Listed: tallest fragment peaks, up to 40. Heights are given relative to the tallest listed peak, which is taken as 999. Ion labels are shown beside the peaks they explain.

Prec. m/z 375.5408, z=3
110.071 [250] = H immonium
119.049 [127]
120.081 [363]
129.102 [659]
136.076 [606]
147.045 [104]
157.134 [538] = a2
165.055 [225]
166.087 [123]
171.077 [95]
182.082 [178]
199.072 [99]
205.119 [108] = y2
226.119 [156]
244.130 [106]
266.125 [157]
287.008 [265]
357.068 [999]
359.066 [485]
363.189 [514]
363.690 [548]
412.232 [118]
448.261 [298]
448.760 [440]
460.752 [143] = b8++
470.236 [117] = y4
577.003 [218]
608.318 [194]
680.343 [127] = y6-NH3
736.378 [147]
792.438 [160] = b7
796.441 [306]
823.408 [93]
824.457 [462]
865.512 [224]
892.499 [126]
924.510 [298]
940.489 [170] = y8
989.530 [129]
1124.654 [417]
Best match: ALDKNIHQSV [probable]
PTMs: none
Formula: C48H81N15O16
Theoretical neutral mass: 1123.5986 Da
Matched intensity: 15%
Bond coverage: 4 of 9
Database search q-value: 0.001
From protein: Calcium/calmodulin-dependent protein kinase type 1 (CAMK1, Q14012)
Location: 281-290
Protein's organism: Homo sapiens
Stretches of unproven order: A1-L2, D3-I6, S9-V10

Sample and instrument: The sample material stems from Homo sapiens. Sample details: material: primary tumor tissue (colon); clinical group: colorectal signet ring cell carcinoma; extract: HLA class I peptides (W6/32 immunoprecipitation). Protease digestion: not performed. Acquired on Orbitrap Ascend.